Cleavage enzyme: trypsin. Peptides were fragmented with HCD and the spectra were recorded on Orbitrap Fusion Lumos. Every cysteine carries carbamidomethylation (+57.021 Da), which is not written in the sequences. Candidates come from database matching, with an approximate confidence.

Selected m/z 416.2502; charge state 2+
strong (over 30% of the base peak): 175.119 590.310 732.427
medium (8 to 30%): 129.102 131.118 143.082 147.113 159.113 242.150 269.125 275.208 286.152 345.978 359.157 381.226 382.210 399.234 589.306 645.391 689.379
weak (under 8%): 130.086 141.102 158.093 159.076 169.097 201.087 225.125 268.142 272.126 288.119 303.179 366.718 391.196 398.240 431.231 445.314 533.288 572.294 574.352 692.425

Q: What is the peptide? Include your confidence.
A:
- VSAEAVKK (99%)

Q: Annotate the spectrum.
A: 129.10 y1-H2O | 130.09 y1-NH3 | 147.11 y1 | 159.11 a2 | 169.10 b2-H2O | 272.13 internal-AEA | 275.21 y2 | 288.12 internal-SAE | 359.16 internal-SAEA | 366.72 y7++ | 445.31 y4 | 574.35 y5 | 645.39 y6 | 732.43 y7

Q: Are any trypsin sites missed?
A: 1 missed, following K7.

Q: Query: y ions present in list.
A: y1, y2, y4, y5, y6 and y7.

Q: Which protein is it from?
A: Protein phosphatase 1A (Ppm1a, P49443), residues 297 to 304.